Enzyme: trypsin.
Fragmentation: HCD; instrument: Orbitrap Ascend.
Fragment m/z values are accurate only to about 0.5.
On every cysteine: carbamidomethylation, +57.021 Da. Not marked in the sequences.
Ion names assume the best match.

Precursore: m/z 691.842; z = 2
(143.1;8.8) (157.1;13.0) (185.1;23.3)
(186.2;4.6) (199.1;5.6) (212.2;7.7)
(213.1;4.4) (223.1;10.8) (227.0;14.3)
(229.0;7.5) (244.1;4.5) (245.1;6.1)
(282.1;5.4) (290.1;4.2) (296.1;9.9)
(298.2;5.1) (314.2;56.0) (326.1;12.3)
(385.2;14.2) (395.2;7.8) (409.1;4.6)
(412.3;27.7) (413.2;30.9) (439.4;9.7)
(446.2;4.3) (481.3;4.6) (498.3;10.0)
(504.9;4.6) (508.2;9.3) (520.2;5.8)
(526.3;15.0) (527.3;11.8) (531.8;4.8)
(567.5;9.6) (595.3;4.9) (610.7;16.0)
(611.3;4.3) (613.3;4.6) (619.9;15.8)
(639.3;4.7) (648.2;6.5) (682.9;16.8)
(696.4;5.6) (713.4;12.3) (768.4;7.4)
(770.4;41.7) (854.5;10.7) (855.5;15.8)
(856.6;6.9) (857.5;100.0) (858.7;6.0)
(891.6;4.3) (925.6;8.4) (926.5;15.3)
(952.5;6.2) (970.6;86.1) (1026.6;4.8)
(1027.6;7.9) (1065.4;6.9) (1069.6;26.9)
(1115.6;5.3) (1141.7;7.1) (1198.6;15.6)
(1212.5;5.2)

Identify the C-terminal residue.
Arginine, symbol R.

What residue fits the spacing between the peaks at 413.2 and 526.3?
The residue matching the gap of 113.1 is leucine or isoleucine (L/I), residue mass 113.1.

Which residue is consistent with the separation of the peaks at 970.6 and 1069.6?
The gap comes to 99.0. The residue that fits is valine (V), residue mass 99.1.

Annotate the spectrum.
857.5 y9; 970.6 y10; 314.2 b3; 770.4 y8; 413.2 b4; 412.3 y4; 1069.6 y11; 185.1 b2 or y1; 682.9 p-H2O++; 1198.6 y12; 526.3 b5; 385.2 a4; 157.1 a2; 713.4 y7; 527.3 y5; 498.3 a5; 296.1 b3-H2O; 508.2 b5-H2O; 952.5 y10-H2O; 858.7 y9 isotope; 696.4 y7-NH3; 595.3 b6-H2O; 639.3 y6-NH3; 613.3 b6

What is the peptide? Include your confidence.
  SPEVLSGGEDGAVR(+10.01) (99%)

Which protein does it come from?
THO complex subunit 6 (THOC6, Q86W42), residues 180 to 193.

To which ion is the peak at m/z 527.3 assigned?
The annotation at m/z 527.3 is y5, which stands for the last 5 residues (DGAVR), charge 1+.

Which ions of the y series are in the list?
y4, y5, y7, y8, y9, y10, y11 and y12.

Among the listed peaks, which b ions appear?
b3, b4, b5 and b6.